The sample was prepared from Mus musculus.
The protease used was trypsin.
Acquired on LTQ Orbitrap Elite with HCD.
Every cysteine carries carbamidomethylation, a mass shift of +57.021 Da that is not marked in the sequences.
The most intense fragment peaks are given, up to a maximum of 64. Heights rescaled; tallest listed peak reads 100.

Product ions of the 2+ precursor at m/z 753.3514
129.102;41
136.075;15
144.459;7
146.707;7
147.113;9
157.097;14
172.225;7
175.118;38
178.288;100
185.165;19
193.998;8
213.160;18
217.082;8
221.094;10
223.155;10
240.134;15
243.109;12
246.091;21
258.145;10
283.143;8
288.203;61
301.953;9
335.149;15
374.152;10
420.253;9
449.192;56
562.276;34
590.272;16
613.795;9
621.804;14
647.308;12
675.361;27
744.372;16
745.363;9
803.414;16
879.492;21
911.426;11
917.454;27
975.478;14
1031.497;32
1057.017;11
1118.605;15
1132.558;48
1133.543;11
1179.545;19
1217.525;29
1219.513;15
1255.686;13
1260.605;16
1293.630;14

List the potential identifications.
MNQTNNQLINCR
Conf.: 99%

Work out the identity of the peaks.
175.118 [y_1], 246.091 [b_2], 335.149 [y_2], 374.152 [b_3], 449.192 [y_3], 562.276 [y_4], 621.804 [y_10-H2O²⁺], 675.361 [y_5], 803.414 [y_6], 917.454 [y_7], 1031.497 [y_8], 1132.558 [y_9], 1260.605 [y_10]

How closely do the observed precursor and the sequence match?
The m/z should be 753.3510 in theory, so the error is +0.5 ppm.

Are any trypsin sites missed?
None present.